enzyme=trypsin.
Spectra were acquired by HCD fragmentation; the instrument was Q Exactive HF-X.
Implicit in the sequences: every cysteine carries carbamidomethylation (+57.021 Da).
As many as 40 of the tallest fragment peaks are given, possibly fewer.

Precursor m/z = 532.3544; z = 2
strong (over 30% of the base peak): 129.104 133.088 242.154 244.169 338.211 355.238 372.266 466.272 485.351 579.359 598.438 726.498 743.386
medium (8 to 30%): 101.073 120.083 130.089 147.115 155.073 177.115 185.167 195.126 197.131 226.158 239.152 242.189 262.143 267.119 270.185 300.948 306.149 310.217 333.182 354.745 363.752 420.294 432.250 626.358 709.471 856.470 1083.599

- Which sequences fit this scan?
  [Gln->pyro-Glu]-QLIQLLKPK
Conf.: 99%
Other contenders: none found

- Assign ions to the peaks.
  147.115 -> y1+ | 244.169 -> y2+ | 372.266 -> y3+ | 485.351 -> y4+ | 598.438 -> y5+ | 726.498 -> y6+ | 363.752 -> y6++ | 420.294 -> y7++ | 338.211 -> b3+ | 466.272 -> b4+ | 579.359 -> b5+ | 129.104 -> y1-H2O+ | 130.089 -> y1-NH3+ | 226.158 -> y2-H2O+ | 355.238 -> y3-NH3+ | 709.471 -> y6-NH3+ | 197.131 -> a2+ | 310.217 -> a3+ | 242.154 -> int. IQ | 242.189 -> int. LK | 101.073 -> Q immonium

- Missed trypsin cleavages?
  Missed sites: 0.

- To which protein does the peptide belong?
  1-deoxy-D-xylulose 5-phosphate reductoisomerase (dxr, A0AAW8R814, Carnobacterium divergens), residues 44 to 52.

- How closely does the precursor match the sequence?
  The theoretical value, m/z 532.3473, yields a relative error of +13.3 ppm.